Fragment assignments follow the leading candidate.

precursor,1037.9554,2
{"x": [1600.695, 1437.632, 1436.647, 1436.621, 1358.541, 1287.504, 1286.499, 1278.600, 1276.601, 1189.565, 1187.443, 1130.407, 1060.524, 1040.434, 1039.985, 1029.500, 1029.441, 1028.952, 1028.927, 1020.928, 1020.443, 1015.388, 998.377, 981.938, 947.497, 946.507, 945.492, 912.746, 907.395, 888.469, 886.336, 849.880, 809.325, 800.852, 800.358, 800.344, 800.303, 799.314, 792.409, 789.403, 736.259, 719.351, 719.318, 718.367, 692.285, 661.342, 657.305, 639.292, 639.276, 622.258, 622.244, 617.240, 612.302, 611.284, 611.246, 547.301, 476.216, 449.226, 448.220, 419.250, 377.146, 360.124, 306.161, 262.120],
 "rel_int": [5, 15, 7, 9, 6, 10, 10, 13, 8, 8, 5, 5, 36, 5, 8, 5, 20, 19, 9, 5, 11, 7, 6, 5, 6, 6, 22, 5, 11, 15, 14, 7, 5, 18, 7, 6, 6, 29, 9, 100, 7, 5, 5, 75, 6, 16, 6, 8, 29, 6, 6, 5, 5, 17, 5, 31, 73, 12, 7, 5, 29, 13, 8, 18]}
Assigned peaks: 306.16: y2 | 419.25: y3 | 547.30: y5 | 661.34: y6 | 718.37: y7 | 789.40: y8 | 888.47: y9 | 945.49: y10 | 1060.52: y11 | 1189.57: y12 | 1276.60: y13 | 1436.62: y14 | 800.34: y15^2 | 849.88: y16^2 | 907.40: y17^2 | 262.12: b2 | 377.15: b3 | 476.22: b4 | 639.28: b5 | 799.31: b6 | 886.34: b7 | 1015.39: b8 | 1130.41: b9 | 1187.44: b10 | 1286.50: b11 | 360.12: b3-NH3 | 622.26: b5-NH3 | 448.22: a4 | 611.28: a5 | 1028.95: precursor-H2O^2 | 1029.44: precursor-NH3^2 | 1287.50: b11+i | 1437.63: y14+i
Best match: NFDVYC(cam)SEDGVAGNGALMR
Match probability: 99%
Modifications: carbamidomethylation on C6; Calculated mass: 2073.8884 Da; Share of listed intensity explained: 76%; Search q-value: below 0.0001; Precursor neutral mass: 2073.896 Da; Order not shown by the fragments: N1-F2, G15-A16, M18-R19

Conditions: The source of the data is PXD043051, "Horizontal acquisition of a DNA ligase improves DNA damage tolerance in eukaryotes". The biological material was derived from Adineta vaga. Recorded for this sample: material: whole animal soluble protein extract. Peptides were produced with trypsin as the protease. Instrument | timsTOF Pro.